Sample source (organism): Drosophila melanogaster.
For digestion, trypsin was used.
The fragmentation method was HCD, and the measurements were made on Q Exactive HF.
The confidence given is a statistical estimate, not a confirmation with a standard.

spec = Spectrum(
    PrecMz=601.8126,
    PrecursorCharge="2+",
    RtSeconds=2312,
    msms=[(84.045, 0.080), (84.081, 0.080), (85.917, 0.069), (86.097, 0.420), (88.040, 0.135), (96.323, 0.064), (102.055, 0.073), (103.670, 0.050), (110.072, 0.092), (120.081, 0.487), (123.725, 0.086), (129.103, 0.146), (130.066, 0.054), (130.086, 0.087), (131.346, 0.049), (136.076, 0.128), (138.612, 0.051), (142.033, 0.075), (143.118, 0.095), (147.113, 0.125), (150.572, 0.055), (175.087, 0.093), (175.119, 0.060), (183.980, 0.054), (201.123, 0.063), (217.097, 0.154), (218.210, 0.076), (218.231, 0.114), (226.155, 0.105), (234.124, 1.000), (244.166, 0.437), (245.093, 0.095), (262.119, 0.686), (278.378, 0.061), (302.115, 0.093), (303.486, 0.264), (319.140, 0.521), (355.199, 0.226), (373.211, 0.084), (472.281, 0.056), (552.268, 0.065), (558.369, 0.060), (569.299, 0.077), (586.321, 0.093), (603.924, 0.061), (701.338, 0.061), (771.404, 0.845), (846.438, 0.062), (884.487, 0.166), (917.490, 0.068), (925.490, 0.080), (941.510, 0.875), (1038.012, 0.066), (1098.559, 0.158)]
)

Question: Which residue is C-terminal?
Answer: Residue: lysine (K).

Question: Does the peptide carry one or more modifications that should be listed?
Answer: Yes, namely deamidation on Q9.

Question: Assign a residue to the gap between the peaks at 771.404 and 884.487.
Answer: The separation is 113.083, consistent with leucine or isoleucine (L/I) at residue mass 113.084.

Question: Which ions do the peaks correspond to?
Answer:
84.045	imm Q-NH3
84.081	imm K-NH3
86.097	imm L/I
120.081	imm F
129.103	y1-H2O
130.086	y1-NH3
147.113	y1
226.155	y2-H2O
234.124	a2
244.166	y2
245.093	b2-NH3
262.119	b2
302.115	b3-NH3
319.140	b3
355.199	y3-H2O
373.211	y3
472.281	y4
569.299	y5-NH3
586.321	y5
771.404	y7
884.487	y8
941.510	y9

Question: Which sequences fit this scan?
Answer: NFGIGQNVQ(deam)PK, probability 98%

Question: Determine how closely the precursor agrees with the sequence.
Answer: With a calculated m/z of 601.8118, the error comes to +1.3 ppm.